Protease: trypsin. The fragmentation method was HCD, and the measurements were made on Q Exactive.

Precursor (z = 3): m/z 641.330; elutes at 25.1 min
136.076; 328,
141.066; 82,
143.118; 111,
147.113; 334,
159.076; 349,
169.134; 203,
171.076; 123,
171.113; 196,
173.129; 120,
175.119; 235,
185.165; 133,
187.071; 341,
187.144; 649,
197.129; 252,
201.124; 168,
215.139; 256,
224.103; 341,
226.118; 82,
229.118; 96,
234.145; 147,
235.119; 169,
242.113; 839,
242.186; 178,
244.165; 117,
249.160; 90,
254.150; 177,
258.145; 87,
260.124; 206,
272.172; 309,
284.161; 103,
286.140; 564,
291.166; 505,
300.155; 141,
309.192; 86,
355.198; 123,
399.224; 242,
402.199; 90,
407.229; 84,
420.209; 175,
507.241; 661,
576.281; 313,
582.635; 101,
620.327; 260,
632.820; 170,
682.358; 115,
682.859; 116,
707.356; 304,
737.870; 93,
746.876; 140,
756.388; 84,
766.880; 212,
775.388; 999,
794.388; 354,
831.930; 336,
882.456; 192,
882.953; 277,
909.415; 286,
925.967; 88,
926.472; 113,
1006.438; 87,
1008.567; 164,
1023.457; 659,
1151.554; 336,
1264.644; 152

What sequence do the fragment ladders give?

With a charge of 3+, the precursor at m/z 641.330 amounts to 1920.968 Da as a neutral molecule.

Take water plus a proton (19.018) as the start and read the y series from the C-terminus:
y1 147.113: +128.095 = K
y2 234.145: +87.032 = S
y3 291.166: +57.021 = G
y4 420.209: +129.043 = E
y5 507.241: +87.032 = S
y6 620.327: +113.086 = L/I
y7 707.356: +87.029 = S
y8 794.388: +87.032 = S
y9 909.415: +115.027 = D
y10 1023.457: +114.042 = N
y11 1151.554: +128.097 = K
y12 1264.644: +113.090 = L/I
What remains between the final y ion and the whole peptide (MH+)? 657.33 = a stretch that the mass alone does not identify

b ladder (N-terminus first), start = proton (1.007):
b2 159.076: +158.069 = possibly A + S, or G + T (order not shown)
b3 260.124: +101.048 = T

Given the precursor mass, the b ion at 260.124 and the y ion at 1264.644 break bonds that are 398.21 apart: a stretch that the mass alone does not identify

That gives [158.069]T[398.21]LKNDSSLSEGSK; these steps do not settle the rest. L stands for leucine or isoleucine, which have the same mass.

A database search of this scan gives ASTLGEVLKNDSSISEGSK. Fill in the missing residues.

- AS: calculated 158.069, observed 158.069
- LGEV: calculated 398.217, observed 398.21
The whole peptide comes to 1920.964 Da, against 1920.968 measured.

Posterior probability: 99%
Peak labels: b2-H2O at 141.066; internal LG-CO at 143.118; y1 at 147.113; b2 at 159.076; internal LG at 171.113; internal SI-CO at 173.129; internal GE at 187.071; internal TL-CO at 187.144; internal TL-H2O at 197.129; internal SI at 201.124; internal TL at 215.139; internal EV at 229.118; y2 at 234.145; b3-H2O at 242.113; internal LK at 242.186; b3 at 260.124; internal GEV at 286.140; y3 at 291.166; internal LGE at 300.155; b4-H2O at 355.198; internal LGEV at 399.224; y4-H2O at 402.199; y4 at 420.209; y5 at 507.241; y11^2 at 576.281; y6 at 620.327; y12^2 at 632.820; y13^2 at 682.358; y13^2+i at 682.859; y7 at 707.356; y14-H2O^2 at 737.870; y14^2 at 746.876; y15-NH3^2 at 766.880; y15^2 at 775.388; y8 at 794.388; y16^2 at 831.930; y17^2 at 882.456; y17^2+i at 882.953; y9 at 909.415; y18^2 at 925.967; y18^2+i at 926.472; y10-NH3 at 1006.438; y10 at 1023.457; y11 at 1151.554; y12 at 1264.644